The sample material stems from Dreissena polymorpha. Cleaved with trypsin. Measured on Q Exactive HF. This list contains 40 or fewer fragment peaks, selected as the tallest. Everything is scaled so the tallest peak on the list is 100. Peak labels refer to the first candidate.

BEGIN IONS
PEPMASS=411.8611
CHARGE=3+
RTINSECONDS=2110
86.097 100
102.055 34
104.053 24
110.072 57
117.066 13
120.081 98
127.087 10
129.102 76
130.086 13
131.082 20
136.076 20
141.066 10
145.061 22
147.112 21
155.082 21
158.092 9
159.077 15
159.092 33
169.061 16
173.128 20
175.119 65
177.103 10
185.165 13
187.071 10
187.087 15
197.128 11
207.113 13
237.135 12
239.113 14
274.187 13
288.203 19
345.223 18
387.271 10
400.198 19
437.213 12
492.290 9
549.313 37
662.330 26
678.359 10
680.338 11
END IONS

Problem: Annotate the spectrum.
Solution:
86.097 → Imm-L/I
102.055 → a1
110.072 → Imm-H
120.081 → Imm-F
158.092 → y1-NH3
159.077 → a2
169.061 → b2-H2O
175.119 → y1
187.071 → b2
239.113 → int TH
288.203 → y2
387.271 → y3
400.198 → y6²⁺
662.330 → y5

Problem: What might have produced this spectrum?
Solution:
* EGFTHC[+57.0215]DVLR (99%)
Likely co-fragmented peptide: SGEGFGIR, charge 2, m/z 411.71; its peaks: b2 145.061, y3 345.223, y4 492.290, y5 549.313, y6 678.359